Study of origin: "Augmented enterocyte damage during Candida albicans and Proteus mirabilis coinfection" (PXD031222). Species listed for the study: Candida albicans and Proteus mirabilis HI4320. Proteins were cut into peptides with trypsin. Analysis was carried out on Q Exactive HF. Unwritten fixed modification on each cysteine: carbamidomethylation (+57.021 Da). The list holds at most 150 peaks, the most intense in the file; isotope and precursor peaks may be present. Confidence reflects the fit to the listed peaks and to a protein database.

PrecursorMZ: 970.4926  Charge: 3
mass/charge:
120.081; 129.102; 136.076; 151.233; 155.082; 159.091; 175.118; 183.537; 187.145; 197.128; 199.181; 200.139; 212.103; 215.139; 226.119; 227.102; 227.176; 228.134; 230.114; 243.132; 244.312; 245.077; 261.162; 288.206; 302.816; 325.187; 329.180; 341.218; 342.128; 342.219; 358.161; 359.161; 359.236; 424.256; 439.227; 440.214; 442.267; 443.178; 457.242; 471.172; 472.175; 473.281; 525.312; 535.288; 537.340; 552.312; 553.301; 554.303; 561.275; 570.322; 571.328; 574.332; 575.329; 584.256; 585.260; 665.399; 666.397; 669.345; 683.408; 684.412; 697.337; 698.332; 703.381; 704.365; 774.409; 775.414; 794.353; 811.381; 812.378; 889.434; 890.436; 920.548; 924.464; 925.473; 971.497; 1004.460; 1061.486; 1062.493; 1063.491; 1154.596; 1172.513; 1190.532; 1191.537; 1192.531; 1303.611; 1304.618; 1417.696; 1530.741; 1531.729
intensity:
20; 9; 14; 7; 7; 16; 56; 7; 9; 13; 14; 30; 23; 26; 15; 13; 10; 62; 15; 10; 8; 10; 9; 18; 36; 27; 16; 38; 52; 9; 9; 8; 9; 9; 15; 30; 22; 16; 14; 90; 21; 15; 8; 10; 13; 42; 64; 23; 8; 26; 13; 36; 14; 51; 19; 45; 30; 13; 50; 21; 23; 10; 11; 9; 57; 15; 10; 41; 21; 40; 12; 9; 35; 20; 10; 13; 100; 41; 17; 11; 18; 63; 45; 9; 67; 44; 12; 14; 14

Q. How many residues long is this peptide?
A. Residues: 26.

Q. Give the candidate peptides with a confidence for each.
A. QTINLIPEDELLNILEGDDAETNALR, high

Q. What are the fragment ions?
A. y1 175.118, internal-TI-CO 187.145, internal-TI-H2O 197.128, internal-LI-CO 199.181, internal-IN-CO 200.139, b2-H2O 212.103, internal-TI 215.139, internal-PE 227.102, internal-LI 227.176, internal-IN 228.134, b2 230.114, internal-EL 243.132, internal-ED 245.077, y2 288.206, b3-H2O 325.187, internal-TIN 329.180, internal-INL 341.218, internal-PED 342.128, internal-INL isotope 342.219, internal-DEL 358.161, y3 359.236, b4-H2O 439.227, b4-NH3 440.214, internal-TINL 442.267, b4 457.242, internal-PEDE 471.172, internal-PEDE isotope 472.175, y4 473.281, b5-H2O 552.312, b5-NH3 553.301, b5-NH3 isotope 554.303, b5 570.322, b5 isotope 571.328, y5 574.332, internal-PEDEL 584.256, internal-PEDEL isotope 585.260, b6-H2O 665.399, b6-H2O isotope 666.397, b6 683.408, b6 isotope 684.412, internal-PEDELL 697.337, y6 703.381, y7 774.409, y7 isotope 775.414, y8 889.434, y8 isotope 890.436, y9 1004.460, y10 1061.486, y10 isotope 1062.493, y10 2nd isotope 1063.491, y11-H2O 1172.513, y11 1190.532, y11 isotope 1191.537, y11 2nd isotope 1192.531, y12 1303.611, y12 isotope 1304.618, y14 1530.741

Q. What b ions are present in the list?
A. b2, b4, b5 and b6.

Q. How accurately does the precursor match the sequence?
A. We calculate m/z 970.4961, so the error is -3.6 ppm.

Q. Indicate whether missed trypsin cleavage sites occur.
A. Missed sites: 0.

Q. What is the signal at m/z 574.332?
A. Ion y5 is the peak at m/z 574.332: the last 5 residues (TNALR), charge 1+.